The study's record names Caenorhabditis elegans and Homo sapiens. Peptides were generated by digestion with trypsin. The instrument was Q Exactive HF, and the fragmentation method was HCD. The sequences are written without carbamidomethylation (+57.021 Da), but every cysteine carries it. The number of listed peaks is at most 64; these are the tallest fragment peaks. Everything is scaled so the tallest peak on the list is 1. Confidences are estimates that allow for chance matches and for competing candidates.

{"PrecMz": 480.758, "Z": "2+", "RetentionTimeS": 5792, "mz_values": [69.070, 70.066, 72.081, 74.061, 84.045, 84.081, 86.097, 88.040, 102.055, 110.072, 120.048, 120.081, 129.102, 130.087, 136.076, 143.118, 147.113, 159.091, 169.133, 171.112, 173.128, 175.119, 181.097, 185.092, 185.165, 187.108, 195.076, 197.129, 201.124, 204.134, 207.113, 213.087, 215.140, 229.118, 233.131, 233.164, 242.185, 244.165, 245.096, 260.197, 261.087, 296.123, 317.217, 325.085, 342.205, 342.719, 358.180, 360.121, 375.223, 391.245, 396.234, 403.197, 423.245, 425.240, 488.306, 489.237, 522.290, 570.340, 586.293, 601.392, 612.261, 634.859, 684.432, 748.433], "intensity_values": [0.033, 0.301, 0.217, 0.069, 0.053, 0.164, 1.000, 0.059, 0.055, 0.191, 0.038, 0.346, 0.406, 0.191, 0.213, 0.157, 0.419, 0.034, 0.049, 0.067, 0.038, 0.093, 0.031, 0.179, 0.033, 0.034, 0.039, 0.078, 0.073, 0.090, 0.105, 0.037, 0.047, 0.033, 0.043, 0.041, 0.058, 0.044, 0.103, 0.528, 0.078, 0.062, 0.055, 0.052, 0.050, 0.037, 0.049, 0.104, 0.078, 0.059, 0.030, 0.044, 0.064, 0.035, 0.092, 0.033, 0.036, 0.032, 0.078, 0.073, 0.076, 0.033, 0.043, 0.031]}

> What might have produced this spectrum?
1. DPM(ox)ILDLK - firm, 99%

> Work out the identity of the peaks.
147.11,y(1)
260.20,y(2)
375.22,y(3)
488.31,y(4)
601.39,y(5)
748.43,y(6)
423.25,y(7)++
213.09,b(2)
360.12,b(3)
586.29,b(5)
129.10,y(1)-H2O
130.09,y(1)-NH3
242.19,y(2)-H2O
684.43,y(6)-CH4SO
391.25,y(7)-CH4SO++
195.08,b(2)-H2O
296.12,b(3)-CH4SO
522.29,b(5)-CH4SO
88.04,a(1)
185.09,a(2)
201.12,internal LD-CO
229.12,internal LD
245.10,internal PM(ox)
342.21,internal ILD
358.18,internal PM(ox)I
489.24,internal M(ox)ILD
70.07,Imm-P
84.08,Imm-K-NH3
86.10,Imm-L/I

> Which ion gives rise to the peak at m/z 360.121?
It is b(3) at m/z 360.121: the first 3 residues (DPM), charge 1+.

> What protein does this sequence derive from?
CUB_2 domain-containing protein (C34H4.2, O45143, Caenorhabditis elegans), residues 20 to 27.